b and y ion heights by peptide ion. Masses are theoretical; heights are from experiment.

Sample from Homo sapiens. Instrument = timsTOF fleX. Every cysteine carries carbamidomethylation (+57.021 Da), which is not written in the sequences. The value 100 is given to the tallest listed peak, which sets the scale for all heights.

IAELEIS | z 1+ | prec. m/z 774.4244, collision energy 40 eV
314.17 <39> (b3)
427.26 <66> (b4)
461.26 <24> (y4)
556.30 <100> (b5)
661.34 <44> (y6)
669.38 <53> (b6)

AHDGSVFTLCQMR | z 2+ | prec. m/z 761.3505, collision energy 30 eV
324.13 <71> (b3)
468.18 <64> (b5)
567.25 <100> (b6)
594.25 <17> (y4)
707.33 <64> (y5)
714.32 <53> (b7)
808.38 <38> (y6)
815.37 <64> (b8)
928.45 <14> (b9)
955.45 <80> (y7)
1054.52 <64> (y8)
1198.57 <45> (y10)
1216.54 <14> (b11)
1313.60 <29> (y11)
1347.58 <83> (b12)

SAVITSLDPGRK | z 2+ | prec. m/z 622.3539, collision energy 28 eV
258.14 <65> (b3)
457.29 <89> (y4)
472.28 <58> (b5)
572.32 <54> (y5)
772.43 <86> (y7)
787.42 <54> (b8)
873.48 <56> (y8)
941.49 <100> (b10)
986.56 <45> (y9)